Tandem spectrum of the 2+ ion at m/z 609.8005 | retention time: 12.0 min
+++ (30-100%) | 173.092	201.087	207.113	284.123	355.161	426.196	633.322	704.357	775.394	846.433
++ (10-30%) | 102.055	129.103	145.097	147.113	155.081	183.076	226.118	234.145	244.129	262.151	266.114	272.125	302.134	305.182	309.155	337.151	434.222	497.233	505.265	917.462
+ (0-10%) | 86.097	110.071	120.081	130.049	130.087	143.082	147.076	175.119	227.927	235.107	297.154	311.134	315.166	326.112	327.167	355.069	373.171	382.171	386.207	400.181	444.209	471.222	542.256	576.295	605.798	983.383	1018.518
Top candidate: EATAAAAGAAEASK - 99%
Monoisotopic mass: 1217.5888 Da
Mass error: -1.9 ppm
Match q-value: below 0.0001
Observed mass: 1217.586 Da
Order not shown by the fragments: E1-A2
Peak assignments:
102.055,a1+
129.103,y1-H2O+
130.087,y1-NH3+
143.082,internal AA
147.113,y1+
173.092,a2+
183.076,b2-H2O+
201.087,b2+
226.118,internal ATA-H2O
234.145,y2+
244.129,internal ATA
272.125,internal AAE
284.123,b3-H2O+
302.134,b3+
305.182,y3+
315.166,internal ATAA
355.161,b4-H2O+
373.171,b4+
426.196,b5-H2O+
434.222,y4+
444.209,b5+
497.233,b6-H2O+
505.265,y5+
576.295,y6+
633.322,y7+
704.357,y8+
775.394,y9+
846.433,y10+
917.462,y11+
1018.518,y12+

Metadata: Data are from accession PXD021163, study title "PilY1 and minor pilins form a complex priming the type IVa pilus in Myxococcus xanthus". Sample organism: Myxococcus xanthus DK 1622. The proteins underwent trypsin digestion. The measurements were made on Q Exactive.